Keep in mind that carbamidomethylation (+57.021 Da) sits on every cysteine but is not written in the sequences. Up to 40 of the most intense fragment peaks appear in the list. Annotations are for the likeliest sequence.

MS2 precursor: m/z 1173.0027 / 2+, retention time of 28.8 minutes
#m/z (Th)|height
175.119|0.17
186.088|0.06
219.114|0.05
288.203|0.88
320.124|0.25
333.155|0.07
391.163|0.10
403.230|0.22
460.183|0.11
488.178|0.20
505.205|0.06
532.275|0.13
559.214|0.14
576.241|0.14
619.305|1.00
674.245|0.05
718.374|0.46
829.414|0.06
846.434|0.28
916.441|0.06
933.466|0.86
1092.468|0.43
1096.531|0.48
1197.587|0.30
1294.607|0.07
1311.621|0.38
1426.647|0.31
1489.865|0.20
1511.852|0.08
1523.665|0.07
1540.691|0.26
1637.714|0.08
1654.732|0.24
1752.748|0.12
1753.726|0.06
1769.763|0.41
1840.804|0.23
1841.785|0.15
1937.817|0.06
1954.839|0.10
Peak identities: 175.119 y1; 288.203 y2; 403.230 y3; 532.275 y4; 619.305 y5; 718.374 y6; 846.434 y7; 933.466 y8; 1096.531 y9; 1197.587 y10; 1311.621 y11; 1426.647 y12; 1540.691 y13; 1654.732 y14; 1769.763 y15; 1840.804 y16; 1954.839 y17; 320.124 b3; 391.163 b4; 505.205 b5; 576.241 b6; 829.414 y7-NH3; 916.441 y8-NH3; 1523.665 y13-NH3; 1637.714 y14-NH3; 1752.748 y15-NH3; 1937.817 y17-NH3; 488.178 b5-NH3; 559.214 b6-NH3; 674.245 b7-NH3; 186.088 int(AN); 219.114 int(FA); 333.155 int(FAN)
Putative IDs:
- GDFANAN(+0.98)NNDNTYSQVSEDLR, very high, 99%
Modifications: deamidation on N7
Chemical formula: C95H141N29O41
Share of listed intensity explained: 88%
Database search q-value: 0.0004
Precursor neutral mass: 2343.991 Da
Stretches of unproven order: G1-F3

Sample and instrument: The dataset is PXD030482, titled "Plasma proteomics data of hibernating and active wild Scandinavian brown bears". Biological source: Ursus arctos arctos. The sample: material: blood plasma (EDTA); extract: 50K MWCO filter permeate. Protein cleavage by trypsin. MS/MS on Q Exactive HF, fragmentation by HCD.